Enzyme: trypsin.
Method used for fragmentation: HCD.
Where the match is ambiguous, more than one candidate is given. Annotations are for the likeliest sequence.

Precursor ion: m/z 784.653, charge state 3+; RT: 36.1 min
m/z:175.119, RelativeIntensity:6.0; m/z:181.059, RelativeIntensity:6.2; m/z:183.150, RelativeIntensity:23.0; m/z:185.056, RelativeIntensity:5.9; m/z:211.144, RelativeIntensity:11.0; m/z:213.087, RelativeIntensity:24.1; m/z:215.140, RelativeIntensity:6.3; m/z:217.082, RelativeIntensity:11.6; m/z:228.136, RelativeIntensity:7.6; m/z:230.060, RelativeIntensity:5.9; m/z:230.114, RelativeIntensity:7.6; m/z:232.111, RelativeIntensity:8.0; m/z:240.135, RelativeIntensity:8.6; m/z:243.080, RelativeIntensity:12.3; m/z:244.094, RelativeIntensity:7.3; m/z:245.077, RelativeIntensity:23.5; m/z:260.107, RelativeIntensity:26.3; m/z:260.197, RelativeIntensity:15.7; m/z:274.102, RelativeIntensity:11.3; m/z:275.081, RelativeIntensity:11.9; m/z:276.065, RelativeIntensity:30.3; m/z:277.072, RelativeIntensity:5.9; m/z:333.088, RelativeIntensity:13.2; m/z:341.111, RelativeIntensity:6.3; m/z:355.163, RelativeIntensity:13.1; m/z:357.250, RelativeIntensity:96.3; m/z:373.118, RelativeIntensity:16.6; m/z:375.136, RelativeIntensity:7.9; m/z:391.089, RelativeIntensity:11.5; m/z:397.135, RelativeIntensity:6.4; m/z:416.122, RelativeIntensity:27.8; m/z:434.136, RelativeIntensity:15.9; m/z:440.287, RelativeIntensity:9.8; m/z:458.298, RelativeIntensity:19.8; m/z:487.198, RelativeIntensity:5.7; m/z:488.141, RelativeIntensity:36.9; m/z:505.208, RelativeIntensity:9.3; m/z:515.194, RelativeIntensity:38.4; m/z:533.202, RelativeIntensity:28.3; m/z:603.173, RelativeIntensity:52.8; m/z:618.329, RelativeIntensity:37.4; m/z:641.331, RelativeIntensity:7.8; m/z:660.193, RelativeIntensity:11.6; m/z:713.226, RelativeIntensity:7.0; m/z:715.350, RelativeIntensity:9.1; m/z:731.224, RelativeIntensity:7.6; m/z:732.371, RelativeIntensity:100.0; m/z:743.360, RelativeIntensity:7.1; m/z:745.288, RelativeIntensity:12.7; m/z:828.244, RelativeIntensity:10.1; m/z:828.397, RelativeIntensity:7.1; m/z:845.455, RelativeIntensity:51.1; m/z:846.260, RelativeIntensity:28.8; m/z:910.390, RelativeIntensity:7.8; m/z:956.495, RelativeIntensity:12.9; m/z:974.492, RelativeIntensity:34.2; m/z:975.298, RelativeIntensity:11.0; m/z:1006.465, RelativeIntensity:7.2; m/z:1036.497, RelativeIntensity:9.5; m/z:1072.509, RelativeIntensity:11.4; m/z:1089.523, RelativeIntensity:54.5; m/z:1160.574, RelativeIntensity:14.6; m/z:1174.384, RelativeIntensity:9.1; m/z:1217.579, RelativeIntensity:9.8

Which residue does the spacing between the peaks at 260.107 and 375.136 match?
Difference 115.029, in line with aspartate (D) (residue mass 115.027).

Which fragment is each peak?
732.371 y6; 357.250 y3; 1089.523 y9; 603.173 int PDC[Carbamidomethyl]DD; 845.455 y7; 515.194 b5-H2O; 618.329 y5; 488.141 int PDC[Carbamidomethyl]D; 974.492 y8; 276.065 int C[Carbamidomethyl]D; 533.202 b5; 260.107 b2; 213.087 int PD; 245.077 int DE; 183.150 int PI-CO; 458.298 y4; 373.118 int PDC[Carbamidomethyl]; 434.136 int C[Carbamidomethyl]DGT; 260.197 y2; 1160.574 y10; 333.088 int C[Carbamidomethyl]DG; 956.495 y8-H2O; 745.288 b7; 275.081 int NC[Carbamidomethyl]; 217.082 int DE-CO; 660.193 int PDC[Carbamidomethyl]DDG; 391.089 int DC[Carbamidomethyl]D; 1072.509 y9-NH3; 274.102 int DGT; 211.144 int PI; 440.287 y4-H2O; 1217.579 y11; 505.208 a5; 1174.384 b11-H2O; 715.350 y6-NH3; 232.111 a2; 375.136 b3; 910.390 y16^2+; 228.136 int IN; 244.094 int DGA

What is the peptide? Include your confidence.
- VC[Carbamidomethyl]DGTPDC[Carbamidomethyl]DDGADEINC[Carbamidomethyl]TPIK (almost certain)